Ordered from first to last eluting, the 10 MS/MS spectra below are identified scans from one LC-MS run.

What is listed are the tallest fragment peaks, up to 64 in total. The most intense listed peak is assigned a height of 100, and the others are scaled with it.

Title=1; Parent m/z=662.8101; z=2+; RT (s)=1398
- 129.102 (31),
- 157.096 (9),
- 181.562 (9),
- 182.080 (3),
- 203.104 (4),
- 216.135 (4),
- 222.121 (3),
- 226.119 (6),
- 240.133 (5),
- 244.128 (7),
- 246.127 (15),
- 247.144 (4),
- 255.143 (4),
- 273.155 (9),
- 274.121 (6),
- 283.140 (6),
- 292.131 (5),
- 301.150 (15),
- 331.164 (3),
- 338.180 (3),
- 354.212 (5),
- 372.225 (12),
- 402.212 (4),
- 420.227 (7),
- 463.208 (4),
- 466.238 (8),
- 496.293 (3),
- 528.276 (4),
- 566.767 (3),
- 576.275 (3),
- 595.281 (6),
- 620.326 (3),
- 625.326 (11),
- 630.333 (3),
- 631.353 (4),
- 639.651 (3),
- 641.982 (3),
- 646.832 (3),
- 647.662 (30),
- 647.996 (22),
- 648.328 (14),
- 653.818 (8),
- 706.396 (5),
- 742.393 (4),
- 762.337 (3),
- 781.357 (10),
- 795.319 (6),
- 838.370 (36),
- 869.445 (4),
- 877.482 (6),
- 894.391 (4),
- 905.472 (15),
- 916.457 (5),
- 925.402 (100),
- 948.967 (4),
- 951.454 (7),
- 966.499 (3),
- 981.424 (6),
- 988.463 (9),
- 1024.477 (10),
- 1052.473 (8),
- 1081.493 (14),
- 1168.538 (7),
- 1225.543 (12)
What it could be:
- VGSGVSGGEEGARY (99%)
Neutral mass: 1323.606 Da
Order not shown by the fragments: G8-E9, G11-A12
Labelled peaks:
y9	925.402
y8	838.370
a2	129.102
b4	301.150
y11	1081.493
y13	1225.543
y10	1024.477
y7	781.357
a4	273.155
b2	157.096
parent-H2O++	653.818
y4	466.238
y12	1168.538
b3	244.128
y5	595.281
b4-H2O	283.140
b3-H2O	226.119
y9++	463.208
a3	216.135
y1	182.080
y2	338.180

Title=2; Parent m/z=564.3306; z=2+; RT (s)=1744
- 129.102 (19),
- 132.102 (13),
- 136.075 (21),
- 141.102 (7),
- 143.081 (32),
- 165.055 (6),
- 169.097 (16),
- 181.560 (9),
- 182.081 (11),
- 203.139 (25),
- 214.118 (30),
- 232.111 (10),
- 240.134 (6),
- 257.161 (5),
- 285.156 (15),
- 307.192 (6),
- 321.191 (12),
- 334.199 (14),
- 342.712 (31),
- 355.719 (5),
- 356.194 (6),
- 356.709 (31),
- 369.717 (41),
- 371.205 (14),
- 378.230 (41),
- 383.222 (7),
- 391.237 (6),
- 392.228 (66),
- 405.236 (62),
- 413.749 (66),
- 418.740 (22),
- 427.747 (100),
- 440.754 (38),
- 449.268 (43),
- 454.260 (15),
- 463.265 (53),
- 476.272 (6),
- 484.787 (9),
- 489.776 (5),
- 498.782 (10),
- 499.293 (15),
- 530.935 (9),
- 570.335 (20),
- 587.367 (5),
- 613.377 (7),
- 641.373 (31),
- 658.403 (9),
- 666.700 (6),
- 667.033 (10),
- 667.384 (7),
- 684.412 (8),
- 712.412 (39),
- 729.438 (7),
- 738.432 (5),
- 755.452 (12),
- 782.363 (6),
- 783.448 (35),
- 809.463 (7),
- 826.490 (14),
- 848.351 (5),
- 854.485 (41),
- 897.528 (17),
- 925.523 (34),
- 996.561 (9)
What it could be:
- RVDKAAAAAAAL (99%)
Neutral mass: 1126.647 Da
Order not shown by the fragments: R1-D3, K4-A5
Labelled peaks:
b9++	427.747
b8++	392.228
b10++	463.265
b9	854.485
b7	712.412
b8	783.448
b10	925.523
internal AA	143.081
b7++	356.709
b6	641.373
internal AAA	214.118
y2	203.139
b9-H2O++	418.740
b5	570.335
a10	897.528
internal AAAA	285.156
b10-H2O++	454.260
b3	371.205
a9	826.490
y1	132.102
a8	755.452
b6++	321.191
b11++	498.782
b11	996.561
a7	684.412
b8-H2O++	383.222
a6	613.377
b11-H2O++	489.776

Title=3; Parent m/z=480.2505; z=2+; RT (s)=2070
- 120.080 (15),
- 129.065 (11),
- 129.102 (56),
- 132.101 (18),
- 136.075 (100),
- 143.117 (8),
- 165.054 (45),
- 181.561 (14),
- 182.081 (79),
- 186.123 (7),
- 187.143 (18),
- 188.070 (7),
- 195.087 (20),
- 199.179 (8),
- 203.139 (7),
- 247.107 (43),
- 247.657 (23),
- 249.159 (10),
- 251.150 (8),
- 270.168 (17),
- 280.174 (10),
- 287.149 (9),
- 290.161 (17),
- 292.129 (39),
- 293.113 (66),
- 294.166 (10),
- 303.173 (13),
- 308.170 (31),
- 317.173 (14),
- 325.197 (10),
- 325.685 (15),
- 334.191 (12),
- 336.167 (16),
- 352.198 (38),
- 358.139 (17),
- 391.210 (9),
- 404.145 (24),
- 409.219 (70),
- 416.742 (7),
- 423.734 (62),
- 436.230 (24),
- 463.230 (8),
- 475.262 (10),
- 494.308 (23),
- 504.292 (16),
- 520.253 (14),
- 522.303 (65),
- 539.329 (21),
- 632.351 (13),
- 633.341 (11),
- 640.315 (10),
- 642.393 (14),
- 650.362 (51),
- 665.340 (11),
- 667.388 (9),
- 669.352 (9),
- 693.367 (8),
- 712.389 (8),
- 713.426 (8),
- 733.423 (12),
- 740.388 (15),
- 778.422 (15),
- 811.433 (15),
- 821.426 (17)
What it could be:
- TLHGLQQY (98%)
Neutral mass: 958.486 Da
Order not shown by the fragments: T1-H3
Labelled peaks:
immonium Y	136.075
y1	182.081
b4	409.219
y2-NH3	293.113
b5	522.303
b6	650.362
y2-H2O	292.129
b3	352.198
internal LHG	308.170
internal HGLQ	436.230
a5	494.308
internal HG	195.087
a2	187.143
b5-H2O	504.292
b6++	325.685
b7	778.422
b6-NH3++	317.173
b6-H2O	632.351
b3-H2O	334.191
b6-NH3	633.341
b4-H2O	391.210
internal LH	251.150

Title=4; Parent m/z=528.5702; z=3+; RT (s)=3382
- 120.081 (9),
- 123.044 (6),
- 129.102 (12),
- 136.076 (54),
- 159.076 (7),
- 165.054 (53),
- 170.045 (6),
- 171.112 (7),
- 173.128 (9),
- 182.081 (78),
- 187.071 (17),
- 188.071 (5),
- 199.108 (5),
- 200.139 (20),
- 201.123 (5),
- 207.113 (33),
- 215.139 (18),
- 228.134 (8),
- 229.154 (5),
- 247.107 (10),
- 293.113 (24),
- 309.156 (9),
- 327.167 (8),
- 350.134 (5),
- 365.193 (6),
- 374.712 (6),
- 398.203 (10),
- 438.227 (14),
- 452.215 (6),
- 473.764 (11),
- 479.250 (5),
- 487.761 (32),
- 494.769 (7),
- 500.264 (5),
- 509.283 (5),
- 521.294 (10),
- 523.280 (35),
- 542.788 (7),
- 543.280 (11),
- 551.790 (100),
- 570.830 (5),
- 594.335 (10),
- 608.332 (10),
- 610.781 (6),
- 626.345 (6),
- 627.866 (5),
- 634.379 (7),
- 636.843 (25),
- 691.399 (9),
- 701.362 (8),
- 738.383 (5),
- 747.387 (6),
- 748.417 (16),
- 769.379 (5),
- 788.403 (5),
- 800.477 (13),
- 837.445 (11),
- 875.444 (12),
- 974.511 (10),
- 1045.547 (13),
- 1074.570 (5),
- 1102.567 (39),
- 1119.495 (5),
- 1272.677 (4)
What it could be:
- SFETTDDSLREHF (90%)
Neutral mass: 1582.689 Da
Order not shown by the fragments: S1-E3, T5-D6, L9-F13
Labelled peaks:
a2	207.113
immonium F	120.081
y5	701.362
y10++	610.781
y7++	452.215
y6	788.403
y9	1119.495

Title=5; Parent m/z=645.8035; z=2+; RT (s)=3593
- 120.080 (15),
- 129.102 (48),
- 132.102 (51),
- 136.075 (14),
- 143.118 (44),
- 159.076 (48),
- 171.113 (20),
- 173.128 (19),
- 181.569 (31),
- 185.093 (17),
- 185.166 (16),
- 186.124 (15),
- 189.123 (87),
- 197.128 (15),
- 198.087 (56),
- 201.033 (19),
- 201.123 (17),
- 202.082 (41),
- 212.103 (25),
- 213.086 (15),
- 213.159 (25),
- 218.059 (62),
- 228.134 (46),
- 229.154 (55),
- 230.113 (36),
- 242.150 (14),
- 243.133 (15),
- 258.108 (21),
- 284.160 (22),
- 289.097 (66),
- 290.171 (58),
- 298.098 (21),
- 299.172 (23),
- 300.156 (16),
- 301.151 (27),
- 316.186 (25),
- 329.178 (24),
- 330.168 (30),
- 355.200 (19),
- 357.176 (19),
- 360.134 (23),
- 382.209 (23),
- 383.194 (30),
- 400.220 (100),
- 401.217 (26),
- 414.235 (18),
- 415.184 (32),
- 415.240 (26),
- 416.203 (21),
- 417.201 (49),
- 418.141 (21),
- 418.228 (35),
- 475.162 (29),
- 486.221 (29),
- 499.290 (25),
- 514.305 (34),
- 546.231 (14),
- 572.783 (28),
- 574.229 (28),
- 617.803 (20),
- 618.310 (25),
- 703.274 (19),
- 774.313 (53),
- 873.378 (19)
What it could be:
- GC[+57.0215]AADVEAVQTGL (99%)
Neutral mass: 1289.592 Da
Order not shown by the fragments: G1-C2
Labelled peaks:
y4-H2O	400.220
y2	189.123
b3	289.097
b2	218.059
y3	290.171
b8	774.313
y1	132.102
y4	418.228
internal ADVE	415.184
b5	475.162
b6	574.229
y5-H2O	499.290
b4	360.134
internal AVQ	299.172
internal C[+57.0215]AAD	418.141
internal AAD	258.108
y2-H2O	171.113
b9	873.378
b7	703.274
internal AADV	357.176
internal VEA	300.156
a6	546.231

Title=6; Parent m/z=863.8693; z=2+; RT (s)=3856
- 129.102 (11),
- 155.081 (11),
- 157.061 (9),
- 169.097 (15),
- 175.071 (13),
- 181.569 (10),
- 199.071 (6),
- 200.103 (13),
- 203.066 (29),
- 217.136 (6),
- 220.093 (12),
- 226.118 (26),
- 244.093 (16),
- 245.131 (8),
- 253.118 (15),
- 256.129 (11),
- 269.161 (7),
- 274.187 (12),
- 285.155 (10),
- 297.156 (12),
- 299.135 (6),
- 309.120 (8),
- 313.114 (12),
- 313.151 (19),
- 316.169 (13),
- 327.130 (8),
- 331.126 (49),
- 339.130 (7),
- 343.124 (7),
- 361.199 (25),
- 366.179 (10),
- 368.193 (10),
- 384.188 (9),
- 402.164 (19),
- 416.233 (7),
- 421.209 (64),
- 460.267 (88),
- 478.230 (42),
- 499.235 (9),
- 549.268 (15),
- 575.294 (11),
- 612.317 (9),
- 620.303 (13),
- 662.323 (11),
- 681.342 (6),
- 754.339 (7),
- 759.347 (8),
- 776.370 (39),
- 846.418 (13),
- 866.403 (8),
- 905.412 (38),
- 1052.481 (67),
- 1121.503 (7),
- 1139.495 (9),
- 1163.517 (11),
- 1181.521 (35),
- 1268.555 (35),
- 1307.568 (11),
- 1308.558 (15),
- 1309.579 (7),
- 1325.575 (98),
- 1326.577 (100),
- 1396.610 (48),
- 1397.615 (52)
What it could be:
- SDQAGSEFENSDVRW (99%)
Neutral mass: 1725.724 Da
Order not shown by the fragments: S1-D2, R14-W15
Labelled peaks:
y11 isotope	1326.577
y11	1325.575
y3	460.267
y8	1052.481
y12 isotope	1397.615
b3	331.126
y12	1396.610
y6	776.370
y7	905.412
y9	1181.521
y10	1268.555
b2	203.066
y2	361.199
b4	402.164
internal DQ	244.093
y11-NH3	1308.558
a2	175.071
internal QA	200.103
b3-H2O	313.114
y9-H2O	1163.517
y5	662.323
y11-H2O	1307.568
y4	575.294
y6-NH3	759.347

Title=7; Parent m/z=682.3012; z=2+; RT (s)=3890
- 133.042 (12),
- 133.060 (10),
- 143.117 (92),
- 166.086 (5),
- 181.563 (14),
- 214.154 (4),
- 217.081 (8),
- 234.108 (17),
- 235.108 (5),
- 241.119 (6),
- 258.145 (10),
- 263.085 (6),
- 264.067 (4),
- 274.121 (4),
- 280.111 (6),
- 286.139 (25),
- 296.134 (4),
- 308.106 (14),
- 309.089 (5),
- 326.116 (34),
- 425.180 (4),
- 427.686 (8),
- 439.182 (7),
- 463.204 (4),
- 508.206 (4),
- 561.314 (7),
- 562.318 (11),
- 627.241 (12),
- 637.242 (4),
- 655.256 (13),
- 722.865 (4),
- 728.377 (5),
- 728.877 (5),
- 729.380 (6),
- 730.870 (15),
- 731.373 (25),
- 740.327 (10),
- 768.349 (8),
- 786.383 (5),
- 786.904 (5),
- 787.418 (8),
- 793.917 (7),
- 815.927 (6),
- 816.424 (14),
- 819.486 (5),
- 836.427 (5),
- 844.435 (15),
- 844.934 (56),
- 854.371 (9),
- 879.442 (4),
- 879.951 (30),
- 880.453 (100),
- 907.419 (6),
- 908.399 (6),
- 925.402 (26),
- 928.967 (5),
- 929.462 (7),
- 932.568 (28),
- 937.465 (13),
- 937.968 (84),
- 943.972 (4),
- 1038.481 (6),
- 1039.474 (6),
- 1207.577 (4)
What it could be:
- TGHESDINAIC[+57.0215]F (90%)
Neutral mass: 1362.588 Da
Order not shown by the fragments: T1-H3, S5-D6
Labelled peaks:
y2	326.116
b9	925.402
y2-H2O	308.106
b6	627.241
immonium C(cam)	133.042
b7	740.327
b8	854.371
b8++	427.686
b10	1038.481
y1	166.086
b3	296.134
b9++	463.204
b4	425.180

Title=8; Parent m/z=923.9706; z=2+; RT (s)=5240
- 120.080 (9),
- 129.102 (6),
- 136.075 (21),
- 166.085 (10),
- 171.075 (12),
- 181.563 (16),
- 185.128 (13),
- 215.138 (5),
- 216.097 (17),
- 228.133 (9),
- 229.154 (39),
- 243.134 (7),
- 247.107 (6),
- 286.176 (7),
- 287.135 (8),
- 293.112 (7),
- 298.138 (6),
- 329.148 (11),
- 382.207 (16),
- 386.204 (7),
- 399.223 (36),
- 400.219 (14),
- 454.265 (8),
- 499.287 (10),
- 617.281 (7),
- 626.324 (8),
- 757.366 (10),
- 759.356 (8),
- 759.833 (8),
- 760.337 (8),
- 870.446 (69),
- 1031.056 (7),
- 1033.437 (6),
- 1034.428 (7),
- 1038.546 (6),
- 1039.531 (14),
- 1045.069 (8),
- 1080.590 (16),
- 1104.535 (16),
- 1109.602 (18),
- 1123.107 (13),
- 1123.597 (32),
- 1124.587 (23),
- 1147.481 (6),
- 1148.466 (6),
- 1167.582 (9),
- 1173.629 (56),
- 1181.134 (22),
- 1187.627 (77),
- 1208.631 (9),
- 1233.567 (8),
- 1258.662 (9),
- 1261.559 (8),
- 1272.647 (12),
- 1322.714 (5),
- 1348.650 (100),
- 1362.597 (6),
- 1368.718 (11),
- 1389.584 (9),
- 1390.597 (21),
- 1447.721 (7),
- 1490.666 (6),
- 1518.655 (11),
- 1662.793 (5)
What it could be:
- LASQVPFPSRLGDPAEY (90%)
Neutral mass: 1845.927 Da
Order not shown by the fragments: L1-A2, S3-Q4, P6-F7, P8-D13, P14-Y17
Labelled peaks:
y12	1348.650
immonium Y	136.075
y10	1104.535
b4-H2O	382.207
b4	400.219
b2	185.128
b13	1368.718
b5	499.287
immonium F	120.080
internal ASQ	287.135
internal PSRLGD	626.324
y13	1447.721
internal ASQV	386.204
y2-H2O	293.112
internal PAE	298.138
y15	1662.793

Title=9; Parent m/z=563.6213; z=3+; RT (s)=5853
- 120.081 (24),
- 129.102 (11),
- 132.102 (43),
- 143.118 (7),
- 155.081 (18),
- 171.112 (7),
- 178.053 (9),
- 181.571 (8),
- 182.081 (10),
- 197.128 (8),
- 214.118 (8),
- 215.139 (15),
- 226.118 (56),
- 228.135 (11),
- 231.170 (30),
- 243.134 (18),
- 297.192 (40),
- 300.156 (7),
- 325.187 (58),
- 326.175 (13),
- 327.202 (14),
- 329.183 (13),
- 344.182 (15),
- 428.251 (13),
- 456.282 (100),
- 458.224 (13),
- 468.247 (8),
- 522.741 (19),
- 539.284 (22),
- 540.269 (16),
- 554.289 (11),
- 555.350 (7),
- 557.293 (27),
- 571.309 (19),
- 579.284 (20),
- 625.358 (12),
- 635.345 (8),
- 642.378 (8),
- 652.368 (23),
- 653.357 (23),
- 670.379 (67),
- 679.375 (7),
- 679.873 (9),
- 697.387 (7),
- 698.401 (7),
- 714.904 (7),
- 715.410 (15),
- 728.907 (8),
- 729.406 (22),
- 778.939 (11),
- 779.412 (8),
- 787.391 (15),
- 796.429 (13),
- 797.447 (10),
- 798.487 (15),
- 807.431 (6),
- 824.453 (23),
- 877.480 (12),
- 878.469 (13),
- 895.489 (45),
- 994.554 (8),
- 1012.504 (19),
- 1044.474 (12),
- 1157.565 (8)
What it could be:
- AKGHYTEGAELVDSVL (90%)
Neutral mass: 1687.842 Da
Order not shown by the fragments: A1-Y5, T6-A9, V12-S14
Labelled peaks:
y1	132.102
y2	231.170
b5	557.293
b3-H2O++	120.081
b11++	579.284
b10++	522.741
b9++	458.224
b10	1044.474
b11	1157.565

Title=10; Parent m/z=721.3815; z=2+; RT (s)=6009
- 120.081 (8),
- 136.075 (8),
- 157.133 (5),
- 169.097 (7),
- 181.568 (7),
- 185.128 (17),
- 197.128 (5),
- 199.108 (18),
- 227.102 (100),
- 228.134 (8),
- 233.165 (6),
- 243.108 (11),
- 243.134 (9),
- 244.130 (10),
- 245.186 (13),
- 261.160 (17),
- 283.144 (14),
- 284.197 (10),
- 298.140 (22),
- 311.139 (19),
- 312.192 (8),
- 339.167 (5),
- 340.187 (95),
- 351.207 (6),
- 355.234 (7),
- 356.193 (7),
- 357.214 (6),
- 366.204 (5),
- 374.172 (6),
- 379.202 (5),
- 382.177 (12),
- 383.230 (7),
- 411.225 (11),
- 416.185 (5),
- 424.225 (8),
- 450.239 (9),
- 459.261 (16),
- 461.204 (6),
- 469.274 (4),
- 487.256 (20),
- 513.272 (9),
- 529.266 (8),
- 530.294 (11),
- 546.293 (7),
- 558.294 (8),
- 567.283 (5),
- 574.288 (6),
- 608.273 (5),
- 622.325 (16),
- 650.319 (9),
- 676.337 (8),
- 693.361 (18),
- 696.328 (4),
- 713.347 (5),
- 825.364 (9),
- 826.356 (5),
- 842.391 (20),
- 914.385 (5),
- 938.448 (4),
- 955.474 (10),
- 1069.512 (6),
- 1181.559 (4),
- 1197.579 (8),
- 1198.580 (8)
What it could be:
- LAVANDEELNQLL (99%)
Neutral mass: 1440.748 Da
Order not shown by the fragments: L1-A2, D6-E7
Labelled peaks:
b8	842.391
b2	185.128
y2	245.186
b3	284.197
b9	955.474
b8-NH3	825.364
b11 isotope	1198.580
b11	1197.579
b4	355.234
b10	1069.512
a2	157.133
b6-NH3	567.283
b7	713.347
b9-NH3	938.448
b5	469.274

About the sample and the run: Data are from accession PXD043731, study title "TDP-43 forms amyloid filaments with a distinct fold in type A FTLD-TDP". The sample material stems from Homo sapiens. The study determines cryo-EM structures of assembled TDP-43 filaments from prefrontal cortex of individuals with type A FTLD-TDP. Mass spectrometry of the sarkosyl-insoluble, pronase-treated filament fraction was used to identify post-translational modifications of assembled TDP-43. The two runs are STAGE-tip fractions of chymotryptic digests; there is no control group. Cleaved with chymotrypsin. Measured on Orbitrap Eclipse (HCD).